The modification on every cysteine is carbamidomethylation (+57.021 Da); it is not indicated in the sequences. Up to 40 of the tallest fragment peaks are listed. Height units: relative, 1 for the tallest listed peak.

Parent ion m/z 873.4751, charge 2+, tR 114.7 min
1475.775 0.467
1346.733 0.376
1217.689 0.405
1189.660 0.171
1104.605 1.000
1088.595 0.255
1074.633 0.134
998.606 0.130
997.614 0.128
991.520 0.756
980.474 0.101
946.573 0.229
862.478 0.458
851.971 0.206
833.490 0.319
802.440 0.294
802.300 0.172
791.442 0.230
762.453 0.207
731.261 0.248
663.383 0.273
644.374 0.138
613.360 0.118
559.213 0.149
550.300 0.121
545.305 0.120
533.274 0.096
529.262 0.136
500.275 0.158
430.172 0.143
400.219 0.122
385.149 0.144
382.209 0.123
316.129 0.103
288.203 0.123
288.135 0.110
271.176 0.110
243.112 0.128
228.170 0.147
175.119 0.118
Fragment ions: {"y1": 175.12, "y2": 288.20, "y4": 545.31, "y5": 644.37, "y6": 791.44, "y7": 862.48, "y8": 991.52, "y9": 1104.61, "y10": 1217.69, "y11": 1346.73, "y12": 1475.78, "y13++": 802.44, "b2": 271.18, "b3": 400.22, "b4": 529.26, "b3-H2O": 382.21, "internal KEEI": 500.28}
Top candidate: (carb)-VKEEIIEAFVQELR (99%)
Chemical formula: C78H128N20O25
Monoisotopic mass: 1744.9360 Da
Mass error: -0.2 ppm
Explained intensity: 57%
Backbone bonds with an ion: 12 of 13
Protein's organism: Homo sapiens
Neutral mass: 1744.936 Da

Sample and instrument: Origin (species): Homo sapiens. Recorded for this sample: strain: NB4; material: cells; medium: RPMI-1640; method: label-free nanoLC-MS/MS, Q Exactive, Top10 HCD. Digestion: trypsin. How were the ions fragmented? By HCD.